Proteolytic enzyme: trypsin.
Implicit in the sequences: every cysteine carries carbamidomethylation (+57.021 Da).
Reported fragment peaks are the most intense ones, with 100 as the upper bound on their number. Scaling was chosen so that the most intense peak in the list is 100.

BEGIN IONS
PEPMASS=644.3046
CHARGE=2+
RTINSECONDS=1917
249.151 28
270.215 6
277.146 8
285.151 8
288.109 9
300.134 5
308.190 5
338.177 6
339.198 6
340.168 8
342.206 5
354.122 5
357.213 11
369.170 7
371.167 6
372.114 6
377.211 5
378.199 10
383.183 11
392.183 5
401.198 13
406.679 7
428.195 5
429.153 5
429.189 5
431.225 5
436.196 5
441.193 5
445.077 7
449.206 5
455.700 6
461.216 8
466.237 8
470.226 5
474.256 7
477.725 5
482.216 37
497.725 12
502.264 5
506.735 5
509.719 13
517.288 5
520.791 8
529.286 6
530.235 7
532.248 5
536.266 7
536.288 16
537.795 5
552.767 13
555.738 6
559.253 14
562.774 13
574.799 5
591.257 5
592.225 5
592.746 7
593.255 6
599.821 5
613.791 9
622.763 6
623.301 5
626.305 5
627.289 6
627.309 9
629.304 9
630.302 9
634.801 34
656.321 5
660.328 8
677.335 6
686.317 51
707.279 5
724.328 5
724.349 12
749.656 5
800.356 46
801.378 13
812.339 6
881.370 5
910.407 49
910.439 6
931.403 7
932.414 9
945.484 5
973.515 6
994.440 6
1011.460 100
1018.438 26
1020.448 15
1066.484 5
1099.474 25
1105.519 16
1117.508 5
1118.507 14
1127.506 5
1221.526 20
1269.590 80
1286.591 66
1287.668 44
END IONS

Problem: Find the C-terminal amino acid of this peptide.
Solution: Lysine (K)

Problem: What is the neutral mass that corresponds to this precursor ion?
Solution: Applying (m/z − 1.00728) × 2 yields 1286.595 Da.

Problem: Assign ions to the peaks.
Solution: 378.199: b3; 401.198: int. LTGE; 455.700: y8++; 482.216: y4; 497.725: y9-NH3++; 562.774: y10++; 593.255: y5-H2O; 677.335: b6; 724.349: y6; 910.407: y8; 994.440: y9-NH3; 1011.460: y9; 1066.484: b9-H2O

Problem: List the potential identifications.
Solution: YLTGELEYDGK (99%)

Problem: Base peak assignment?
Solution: m/z 1011.460, ion y9, the last 9 residues (TGELEYDGK), charge 1+.

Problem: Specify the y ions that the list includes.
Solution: y4, y6, y8, y9 and y10.